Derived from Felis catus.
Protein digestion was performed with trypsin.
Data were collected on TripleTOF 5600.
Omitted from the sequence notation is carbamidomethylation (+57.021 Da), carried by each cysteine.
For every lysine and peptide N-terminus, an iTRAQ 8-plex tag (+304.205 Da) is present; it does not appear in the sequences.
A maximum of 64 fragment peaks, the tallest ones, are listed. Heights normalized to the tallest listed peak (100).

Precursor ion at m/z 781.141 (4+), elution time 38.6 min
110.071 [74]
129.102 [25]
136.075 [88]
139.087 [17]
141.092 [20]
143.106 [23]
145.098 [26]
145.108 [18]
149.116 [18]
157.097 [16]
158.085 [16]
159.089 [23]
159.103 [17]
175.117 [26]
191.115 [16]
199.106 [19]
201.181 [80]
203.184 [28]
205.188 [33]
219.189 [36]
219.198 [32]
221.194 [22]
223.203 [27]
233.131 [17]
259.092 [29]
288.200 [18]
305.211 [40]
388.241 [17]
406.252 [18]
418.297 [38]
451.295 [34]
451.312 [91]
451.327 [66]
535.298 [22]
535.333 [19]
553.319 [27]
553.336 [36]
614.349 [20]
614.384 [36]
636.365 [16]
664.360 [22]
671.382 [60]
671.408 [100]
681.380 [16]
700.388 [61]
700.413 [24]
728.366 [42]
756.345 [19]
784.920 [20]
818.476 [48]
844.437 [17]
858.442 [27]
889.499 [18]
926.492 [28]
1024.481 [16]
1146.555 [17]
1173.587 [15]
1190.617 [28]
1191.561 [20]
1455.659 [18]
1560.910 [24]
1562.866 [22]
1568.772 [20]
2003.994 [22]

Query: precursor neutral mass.
From (m/z − 1.00728) × 4 we get 3120.535 Da.

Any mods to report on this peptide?
Negative.

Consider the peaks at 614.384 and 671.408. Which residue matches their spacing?
The interval measures 57.024 and matches glycine (G), residue mass 57.021.

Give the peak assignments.
ion	m/z
immonium H	110.071
immonium Y	136.075
intact tag	305.211
y1	451.312
b2	553.336
y2	614.384
y3	671.408
b3	700.388
b9^2+	728.366
b10^2+	784.920
y4	818.476
b11^2+	858.442
y5	889.499
b5	926.492
b7	1190.617

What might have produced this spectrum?
- TFFPEYTHQLFGDDETAFGYK, 0.99

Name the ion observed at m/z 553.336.
The peak at m/z 553.336 comes from b2, that is, the first 2 residues (TF), charge 1+.

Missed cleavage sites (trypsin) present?
The peptide contains none.

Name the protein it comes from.
Histone acetyltransferase type B catalytic subunit (HAT1, A0ABI7Z8Y9), residues 86 to 106.